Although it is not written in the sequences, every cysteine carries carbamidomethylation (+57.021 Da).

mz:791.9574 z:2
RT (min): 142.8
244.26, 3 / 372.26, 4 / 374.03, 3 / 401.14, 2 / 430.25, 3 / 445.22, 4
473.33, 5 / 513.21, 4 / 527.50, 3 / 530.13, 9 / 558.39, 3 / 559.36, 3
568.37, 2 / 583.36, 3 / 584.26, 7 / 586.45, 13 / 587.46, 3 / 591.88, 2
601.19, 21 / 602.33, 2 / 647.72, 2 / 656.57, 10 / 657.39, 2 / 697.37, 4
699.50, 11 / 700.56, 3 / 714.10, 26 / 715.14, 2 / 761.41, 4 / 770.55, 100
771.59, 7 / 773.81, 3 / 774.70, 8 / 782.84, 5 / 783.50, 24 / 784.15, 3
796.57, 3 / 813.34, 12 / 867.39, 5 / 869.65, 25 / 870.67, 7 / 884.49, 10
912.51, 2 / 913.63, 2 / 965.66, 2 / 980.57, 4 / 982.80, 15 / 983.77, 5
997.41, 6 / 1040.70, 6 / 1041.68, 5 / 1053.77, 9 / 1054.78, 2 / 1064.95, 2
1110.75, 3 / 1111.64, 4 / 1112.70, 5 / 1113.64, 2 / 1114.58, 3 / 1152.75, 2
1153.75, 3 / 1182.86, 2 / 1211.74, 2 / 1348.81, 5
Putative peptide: [Carbamyl]-LDEEALVAILTKPK
Confidence: fair, 80%
Peak labels: 372.26 = y3, 473.33 = y4, 586.45 = y5, 699.50 = y6, 770.55 = y7, 869.65 = y8, 982.80 = y9, 1053.77 = y10, 527.50 = y10++, 1182.86 = y11, 591.88 = y11++, 656.57 = y12++, 714.10 = y13++, 401.14 = b3, 530.13 = b4, 601.19 = b5, 813.34 = b7, 884.49 = b8, 997.41 = b9, 1110.75 = b10, 1211.74 = b11, 568.37 = y5-H2O, 965.66 = y9-NH3, 587.46 = y5 iso1, 602.33 = b5 iso1, 700.56 = y6 iso1, 771.59 = y7 iso1, 870.67 = y8 iso1, 983.77 = y9 iso1, 1054.78 = y10 iso1

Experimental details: The sample originates from Bacillus subtilis subsp. subtilis str. 168. The sample: strain: 168 trp+; material: cells; extract: Lys-C digest; method: LTQ Orbitrap Elite, CID. The method of fragmentation was CID. Fragments were measured at unit resolution, so match them within 0.5 m/z.